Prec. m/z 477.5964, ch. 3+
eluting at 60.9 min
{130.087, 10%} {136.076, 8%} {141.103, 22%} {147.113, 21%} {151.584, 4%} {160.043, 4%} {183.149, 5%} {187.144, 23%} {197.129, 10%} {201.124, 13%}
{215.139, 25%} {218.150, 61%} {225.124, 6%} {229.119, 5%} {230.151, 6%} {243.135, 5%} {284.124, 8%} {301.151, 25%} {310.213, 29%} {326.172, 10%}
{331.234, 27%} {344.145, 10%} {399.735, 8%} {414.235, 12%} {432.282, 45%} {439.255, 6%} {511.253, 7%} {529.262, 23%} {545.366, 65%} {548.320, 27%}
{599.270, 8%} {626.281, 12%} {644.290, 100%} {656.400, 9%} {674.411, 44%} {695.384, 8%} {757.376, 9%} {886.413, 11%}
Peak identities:
- y1, 147.113
- y2, 218.150
- y3, 331.234
- y4, 432.282
- y5, 545.366
- y6, 674.411
- b2, 301.151
- b3, 414.235
- b4, 529.262
- b5, 644.290
- b6, 757.376
- b7, 886.413
- y1-NH3, 130.087
- y2-NH3, 201.124
- y6-H2O, 656.400
- b2-NH3, 284.124
- b4-H2O, 511.253
- b5-H2O, 626.281
- internal LT-CO, 187.144
- internal LT-H2O, 197.129
- internal LT, 215.139
- internal LE-H2O, 225.124
- internal DI, 229.119
- internal LE, 243.135
- internal DID, 344.145
Ranked matches:
* [+57.0215]-KDIDDLELTLAK - 75%
Measured neutral mass: 1429.767 Da

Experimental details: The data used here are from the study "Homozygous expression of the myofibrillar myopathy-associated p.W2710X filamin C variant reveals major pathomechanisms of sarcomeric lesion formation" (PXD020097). The origin of the sample is Mus musculus. Conditions of this sample: material: soleus muscle fiber sarcoplasm, laser-microdissected; extract: tryptic digest. Protease used: trypsin. Recorded on Q Exactive.